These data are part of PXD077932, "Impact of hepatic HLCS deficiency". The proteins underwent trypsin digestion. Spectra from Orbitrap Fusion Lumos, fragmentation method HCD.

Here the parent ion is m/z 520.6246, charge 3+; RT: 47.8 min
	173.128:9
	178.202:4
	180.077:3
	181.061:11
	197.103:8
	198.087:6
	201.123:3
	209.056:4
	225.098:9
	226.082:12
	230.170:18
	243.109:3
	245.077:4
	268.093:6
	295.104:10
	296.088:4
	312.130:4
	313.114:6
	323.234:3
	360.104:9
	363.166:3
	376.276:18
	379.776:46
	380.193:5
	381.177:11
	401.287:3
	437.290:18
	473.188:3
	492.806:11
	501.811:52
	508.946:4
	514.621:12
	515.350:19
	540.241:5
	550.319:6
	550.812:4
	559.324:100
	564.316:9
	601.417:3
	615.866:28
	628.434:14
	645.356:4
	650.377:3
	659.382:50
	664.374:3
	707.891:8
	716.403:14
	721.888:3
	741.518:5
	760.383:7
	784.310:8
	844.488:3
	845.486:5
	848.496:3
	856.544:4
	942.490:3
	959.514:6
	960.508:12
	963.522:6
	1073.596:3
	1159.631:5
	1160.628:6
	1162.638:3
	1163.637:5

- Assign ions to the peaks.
  * 376.28 = y1
* 323.23 = y3^2
* 379.78 = y4^2
* 437.29 = y5^2
* 501.81 = y6^2
* 559.32 = y7^2
* 615.87 = y8^2
* 659.38 = y9^2
* 716.40 = y10^2
* 243.11 = b2
* 515.35 = y2-NH3
* 628.43 = y3-NH3
* 741.52 = y4-NH3
* 856.54 = y5-NH3
* 492.81 = y6-H2O^2
* 550.32 = y7-H2O^2
* 550.81 = y7-NH3^2
* 650.38 = y9-H2O^2
* 707.89 = y10-NH3^2
* 225.10 = b2-H2O
* 226.08 = b2-NH3
* 312.13 = b3-H2O
* 313.11 = b3-NH3
* 540.24 = b5-H2O
* 784.31 = b7-H2O
* 514.62 = precursor-H2O^3
* 173.13 = SL-CO internal
* 201.12 = SL internal
* 245.08 = DE internal
* 360.10 = DED internal
* 473.19 = LDED internal
* 230.17 = cleaved tag

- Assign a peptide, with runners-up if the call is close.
  QNSLDEDLIRK(+229.16)
Reliability: firm, 99%
Next best: n/a

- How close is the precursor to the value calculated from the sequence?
  The expected m/z is 520.6245, making the error +0.1 ppm.

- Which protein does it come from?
  Ubiquitin-like modifier-activating enzyme 1 (Uba1, Q02053), residues 375 to 385.

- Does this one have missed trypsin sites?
  1; cleavage was missed after R10.

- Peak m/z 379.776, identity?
  That peak, m/z 379.776, is y4^2: the last 4 residues (LIRK), charge 2+.